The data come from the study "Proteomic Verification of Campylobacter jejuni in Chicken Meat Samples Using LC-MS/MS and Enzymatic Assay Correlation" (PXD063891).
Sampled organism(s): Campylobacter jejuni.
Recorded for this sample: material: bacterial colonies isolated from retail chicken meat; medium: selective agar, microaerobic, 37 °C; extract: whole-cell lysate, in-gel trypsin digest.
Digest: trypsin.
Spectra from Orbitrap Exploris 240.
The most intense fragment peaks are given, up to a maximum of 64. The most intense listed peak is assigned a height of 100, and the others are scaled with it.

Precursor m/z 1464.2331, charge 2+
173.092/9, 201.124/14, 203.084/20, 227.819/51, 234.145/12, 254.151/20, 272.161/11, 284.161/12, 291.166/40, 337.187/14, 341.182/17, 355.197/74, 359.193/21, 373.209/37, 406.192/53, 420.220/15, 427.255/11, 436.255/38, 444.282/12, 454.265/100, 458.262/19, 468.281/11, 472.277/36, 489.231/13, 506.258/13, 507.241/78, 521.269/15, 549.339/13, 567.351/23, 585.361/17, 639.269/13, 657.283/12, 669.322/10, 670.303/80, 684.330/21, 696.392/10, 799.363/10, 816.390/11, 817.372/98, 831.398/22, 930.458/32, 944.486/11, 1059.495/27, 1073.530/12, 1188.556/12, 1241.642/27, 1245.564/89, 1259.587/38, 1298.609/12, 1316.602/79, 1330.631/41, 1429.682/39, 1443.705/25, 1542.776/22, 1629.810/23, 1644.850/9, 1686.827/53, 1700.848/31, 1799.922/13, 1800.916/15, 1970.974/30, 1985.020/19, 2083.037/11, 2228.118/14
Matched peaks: 420.22 y_4, 521.27 y_5 +T, 684.33 y_6 +Y, 831.40 y_7 +F, 944.49 y_8 +I, 1073.53 y_9 +E, 1259.59 y_11 +GE, 1330.63 y_12 +A, 1443.71 y_13 +L, 1700.85 y_16 +GSL, 1985.02 y_19 +GNL, 359.19 b_4, 458.26 b_5 +V, 341.18 b_4-18
Putative IDs: {"ASTVVIEDQGNLGSLLAGEEIFYTTGSR": "50%", "ASTVVIEDQGNIGSLLAGEEIFYTTGSR": "50%"}